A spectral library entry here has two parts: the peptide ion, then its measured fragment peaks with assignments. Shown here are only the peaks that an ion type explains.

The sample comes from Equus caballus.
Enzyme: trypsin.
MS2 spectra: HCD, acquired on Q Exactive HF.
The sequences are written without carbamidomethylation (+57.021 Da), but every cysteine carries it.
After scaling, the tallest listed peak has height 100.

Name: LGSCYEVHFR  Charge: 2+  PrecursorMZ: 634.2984
(133.043, 16.8) "imm C(cam)"
(136.076, 100.0) "imm Y"
(143.118, 6.7) "a2"
(171.113, 24.7) "b2"
(175.119, 20.6) "y1"
(248.069, 15.3) "int SC"
(258.144, 14.4) "b3"
(287.082, 10.8) "int GSC-H2O"
(305.091, 7.1) "int GSC"
(322.187, 33.6) "y2"
(459.246, 49.8) "y3"
(505.729, 25.3) "y7++"
(549.246, 26.5) "y8++"
(558.315, 44.1) "y4"
(568.753, 8.3) "y9-H2O++"
(577.753, 28.0) "y9++"
(625.289, 17.2) "precursor-H2O++"
(687.357, 65.9) "y5"
(850.419, 94.1) "y6"
(1010.452, 35.0) "y7"
(1097.483, 25.2) "y8"
(1154.504, 52.8) "y9"
Estimated confidence: high

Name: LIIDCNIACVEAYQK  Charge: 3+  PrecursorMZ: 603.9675
(199.181, 100.0) "a2"
(201.124, 12.1) "int ID-CO"
(227.175, 50.1) "b2"
(229.119, 11.3) "int ID"
(232.076, 10.2) "int AC"
(232.111, 16.2) "int CV-CO"
(257.161, 14.8) "y2-H2O"
(258.146, 19.6) "y2-NH3"
(260.107, 12.8) "int CV"
(275.082, 10.4) "int CN"
(275.171, 22.9) "y2"
(292.129, 18.3) "int YQ"
(388.164, 10.2) "int CNI"
(389.150, 19.9) "int IDC"
(390.109, 18.2) "int DCN"
(438.233, 27.8) "y3"
(455.289, 16.2) "b4"
(460.184, 25.7) "int ACVE"
(509.272, 54.8) "y4"
(620.304, 12.7) "y5-H2O"
(638.319, 85.8) "y5"
(712.334, 15.1) "b6-NH3"
(729.360, 53.1) "b6"
(737.383, 60.7) "y6"
(842.444, 17.9) "b7"
(880.386, 10.5) "y7-NH3"
(897.414, 95.2) "y7"
(968.448, 92.7) "y8"
Estimated confidence: high